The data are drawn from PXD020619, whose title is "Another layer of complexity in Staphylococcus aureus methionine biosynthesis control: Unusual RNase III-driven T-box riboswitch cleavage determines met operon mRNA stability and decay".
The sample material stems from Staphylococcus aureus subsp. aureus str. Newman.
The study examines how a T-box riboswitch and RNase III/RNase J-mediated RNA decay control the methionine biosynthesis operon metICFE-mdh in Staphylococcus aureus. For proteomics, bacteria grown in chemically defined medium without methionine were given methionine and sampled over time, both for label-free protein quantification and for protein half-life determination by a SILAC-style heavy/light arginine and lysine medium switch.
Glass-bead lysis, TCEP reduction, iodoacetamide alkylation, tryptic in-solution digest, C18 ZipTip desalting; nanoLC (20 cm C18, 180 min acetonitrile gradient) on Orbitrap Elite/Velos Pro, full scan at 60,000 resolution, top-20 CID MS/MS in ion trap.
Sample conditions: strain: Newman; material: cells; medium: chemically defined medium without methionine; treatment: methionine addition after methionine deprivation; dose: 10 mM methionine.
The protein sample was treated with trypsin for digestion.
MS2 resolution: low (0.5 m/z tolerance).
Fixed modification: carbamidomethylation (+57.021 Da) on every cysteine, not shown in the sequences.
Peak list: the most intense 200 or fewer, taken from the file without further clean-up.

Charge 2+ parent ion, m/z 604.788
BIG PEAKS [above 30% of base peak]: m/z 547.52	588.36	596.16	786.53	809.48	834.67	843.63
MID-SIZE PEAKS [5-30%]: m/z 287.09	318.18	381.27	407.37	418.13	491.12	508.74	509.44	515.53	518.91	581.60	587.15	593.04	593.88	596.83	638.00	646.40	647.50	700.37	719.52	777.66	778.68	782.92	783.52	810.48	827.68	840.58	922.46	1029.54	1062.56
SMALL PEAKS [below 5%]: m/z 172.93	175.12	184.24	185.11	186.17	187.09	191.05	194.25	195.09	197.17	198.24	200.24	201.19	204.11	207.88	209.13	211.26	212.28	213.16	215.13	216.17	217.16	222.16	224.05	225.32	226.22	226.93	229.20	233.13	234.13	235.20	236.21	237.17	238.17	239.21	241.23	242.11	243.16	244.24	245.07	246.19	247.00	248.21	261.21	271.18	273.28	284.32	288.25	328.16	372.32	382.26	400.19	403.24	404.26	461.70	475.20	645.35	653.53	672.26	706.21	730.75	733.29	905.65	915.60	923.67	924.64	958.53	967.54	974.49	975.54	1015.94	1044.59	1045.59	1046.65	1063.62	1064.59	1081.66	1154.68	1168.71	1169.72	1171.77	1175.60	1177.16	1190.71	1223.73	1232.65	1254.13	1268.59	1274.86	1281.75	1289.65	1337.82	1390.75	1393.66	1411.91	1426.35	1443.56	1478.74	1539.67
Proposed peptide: DGNIYHQSFK - 99%
PTMs: none; Bonds covered: 9 of 9; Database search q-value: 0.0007; Observed mass: 1207.561 Da
Fragment assignments: 287.09 (b3) | 372.32 (a4) | 381.27 (y3) | 400.19 (b4) | 461.70 (y7++) | 509.44 (y4) | 518.91 (y8++) | 547.52 (y9++) | 596.16 (p-H2O++) | 646.40 (y5) | 647.50 (y5 M+1) | 672.26 (a6) | 700.37 (b6) | 809.48 (y6) | 810.48 (y6 M+1) | 915.60 (b8) | 922.46 (y7) | 1044.59 (b9-H2O) | 1045.59 (b9-H2O M+1) | 1062.56 (b9) | 1063.62 (b9 M+1)